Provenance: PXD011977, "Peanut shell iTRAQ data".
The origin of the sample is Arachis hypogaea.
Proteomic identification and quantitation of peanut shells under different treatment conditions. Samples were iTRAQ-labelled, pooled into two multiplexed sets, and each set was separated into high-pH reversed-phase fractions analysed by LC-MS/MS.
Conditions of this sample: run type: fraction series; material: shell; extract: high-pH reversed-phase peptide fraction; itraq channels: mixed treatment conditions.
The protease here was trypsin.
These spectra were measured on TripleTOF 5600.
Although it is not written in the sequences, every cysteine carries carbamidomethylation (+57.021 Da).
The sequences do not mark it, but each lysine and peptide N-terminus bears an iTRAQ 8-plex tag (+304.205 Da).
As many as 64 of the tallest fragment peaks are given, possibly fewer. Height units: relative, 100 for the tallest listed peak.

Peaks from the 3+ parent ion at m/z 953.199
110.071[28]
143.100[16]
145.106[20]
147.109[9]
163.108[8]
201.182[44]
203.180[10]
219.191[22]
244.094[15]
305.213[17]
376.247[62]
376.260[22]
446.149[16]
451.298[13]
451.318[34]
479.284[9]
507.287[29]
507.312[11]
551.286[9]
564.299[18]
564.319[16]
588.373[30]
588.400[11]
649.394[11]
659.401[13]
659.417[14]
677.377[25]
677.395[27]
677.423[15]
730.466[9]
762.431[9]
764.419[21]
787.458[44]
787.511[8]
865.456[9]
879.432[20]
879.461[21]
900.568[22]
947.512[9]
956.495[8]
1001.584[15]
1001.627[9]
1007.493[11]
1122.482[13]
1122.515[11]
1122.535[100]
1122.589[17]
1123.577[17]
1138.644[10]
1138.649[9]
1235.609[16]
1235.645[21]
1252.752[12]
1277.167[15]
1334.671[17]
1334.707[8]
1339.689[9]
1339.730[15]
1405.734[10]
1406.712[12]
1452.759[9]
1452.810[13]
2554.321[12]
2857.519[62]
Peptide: AMGLSDQDIVALSGGHTLGAAHK (firm, 99%)
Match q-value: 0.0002
Peak identities: H immonium = 110.071; int(DQ) = 244.094; cleaved tag = 305.213; b1 = 376.247; int(SDQD) = 446.149; y1 = 451.318; b2 = 507.287; b3 = 564.319; y2 = 588.373; a4 = 649.394; y3 = 659.417; b4 = 677.395; y4 = 730.466; y13++ = 762.431; b5 = 764.419; y5 = 787.458; b6 = 879.461; y6 = 900.568; prec-NH3+++ = 947.512; b8 = 1122.535; y8 = 1138.649; b9 = 1235.609; b10 = 1334.707; y11 = 1339.730; b11 = 1405.734; y12 = 1452.810; prec = 2857.519